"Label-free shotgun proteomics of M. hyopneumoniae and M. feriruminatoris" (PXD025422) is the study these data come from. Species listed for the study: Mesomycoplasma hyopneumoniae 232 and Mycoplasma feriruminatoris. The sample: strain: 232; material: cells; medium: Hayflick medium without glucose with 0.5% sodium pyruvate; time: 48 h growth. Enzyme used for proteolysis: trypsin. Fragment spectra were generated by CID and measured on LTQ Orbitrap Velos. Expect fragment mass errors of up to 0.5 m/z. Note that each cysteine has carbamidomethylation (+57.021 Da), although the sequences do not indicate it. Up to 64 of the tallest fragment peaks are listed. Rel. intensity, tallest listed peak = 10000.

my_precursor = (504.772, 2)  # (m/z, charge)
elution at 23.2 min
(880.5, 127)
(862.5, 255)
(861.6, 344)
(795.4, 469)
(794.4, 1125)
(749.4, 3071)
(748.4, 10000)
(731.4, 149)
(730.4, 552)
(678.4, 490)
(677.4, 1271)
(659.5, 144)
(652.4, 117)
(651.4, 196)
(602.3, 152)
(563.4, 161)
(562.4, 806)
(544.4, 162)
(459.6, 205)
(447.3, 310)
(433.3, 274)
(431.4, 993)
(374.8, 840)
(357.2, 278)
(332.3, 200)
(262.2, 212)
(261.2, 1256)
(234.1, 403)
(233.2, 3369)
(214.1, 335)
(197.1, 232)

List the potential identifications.
FIADETGKK
Match confidence: 99%

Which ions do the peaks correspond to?
mz,ion
233.2,a2
261.2,b2
374.8,y7++
431.4,y8++
433.3,y4
447.3,b4
562.4,y5
563.4,y5 M+1
677.4,y6 or b6
730.4,y7-H2O
748.4,y7
749.4,y7 M+1
861.6,y8
862.5,b8